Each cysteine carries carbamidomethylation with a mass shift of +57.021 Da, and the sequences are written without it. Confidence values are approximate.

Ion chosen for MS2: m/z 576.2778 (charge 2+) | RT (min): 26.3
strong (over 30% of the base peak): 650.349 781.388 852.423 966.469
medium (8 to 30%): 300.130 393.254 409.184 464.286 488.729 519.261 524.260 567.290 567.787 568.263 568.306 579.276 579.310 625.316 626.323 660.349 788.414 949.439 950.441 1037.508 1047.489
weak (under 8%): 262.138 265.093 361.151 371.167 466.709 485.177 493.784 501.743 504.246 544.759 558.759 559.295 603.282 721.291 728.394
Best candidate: NANAMADAFVK
Certainty: 99%
Mods: none
Calculated monoisotopic mass: 1150.5441 Da
Matched intensity: 63%
From protein: Serine hydroxymethyltransferase (glyA, A0A444W036)
Residues: 300-310
Precursor neutral mass: 1150.541 Da
Order not shown by the fragments: F9-K11
What each peak is:
- 393.254: y3
- 464.286: y4
- 579.310: y5
- 650.349: y6
- 781.388: y7
- 852.423: y8
- 966.469: y9
- 1037.508: y10
- 519.261: y10 2+
- 300.130: b3
- 371.167: b4
- 949.439: y9-NH3
- 485.177: b5-NH3

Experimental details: Species: Flavobacterium sp. F52. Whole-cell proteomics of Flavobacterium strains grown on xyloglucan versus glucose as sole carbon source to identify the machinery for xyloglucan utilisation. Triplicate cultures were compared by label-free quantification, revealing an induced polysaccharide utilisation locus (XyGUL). Sample details: material: whole cells; medium: minimal A medium with glucose. Enzyme used for proteolysis: trypsin. Analysis was carried out on Orbitrap Fusion.